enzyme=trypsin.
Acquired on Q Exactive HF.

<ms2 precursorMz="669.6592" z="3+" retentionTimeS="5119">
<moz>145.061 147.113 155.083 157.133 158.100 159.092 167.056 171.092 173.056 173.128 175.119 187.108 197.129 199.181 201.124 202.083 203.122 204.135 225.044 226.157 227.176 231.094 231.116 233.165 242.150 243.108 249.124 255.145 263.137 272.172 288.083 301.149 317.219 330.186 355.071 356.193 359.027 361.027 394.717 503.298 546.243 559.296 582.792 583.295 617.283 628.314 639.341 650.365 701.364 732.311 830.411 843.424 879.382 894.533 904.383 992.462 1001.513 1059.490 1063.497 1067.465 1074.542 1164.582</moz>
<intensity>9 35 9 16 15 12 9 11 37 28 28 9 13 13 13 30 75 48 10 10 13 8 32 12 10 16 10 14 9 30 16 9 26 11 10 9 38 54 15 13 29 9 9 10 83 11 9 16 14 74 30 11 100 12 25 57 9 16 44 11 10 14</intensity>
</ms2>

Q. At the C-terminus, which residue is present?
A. K (lysine).

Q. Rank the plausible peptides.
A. DGDSNQLLYDVHFWIGK
Match probability: 0.99

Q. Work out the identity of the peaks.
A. a2 at 145.061; y1 at 147.113; immonium W at 159.092; b2 at 173.056; y2-NH3 at 187.108; y2 at 204.135; b3 at 288.083; y3 at 317.219; y4 at 503.298; y9++ at 582.792; y9++ M+1 at 583.295; y10++ at 639.341; y5 at 650.365; y8 at 1001.513; y9 at 1164.582
Looks chimeric with: MVVTGAAAEIALFDAC(+57.02)NPR, 3+, precursor 669.33. Ions: y1 at 175.119; b2 at 231.116; y2 at 272.172; b3 at 330.186; y4 at 546.243; y5 at 617.283; b8 at 701.364; y6 at 732.311; b9 at 830.411; y7 at 879.382; y8 at 992.462; y9 at 1063.497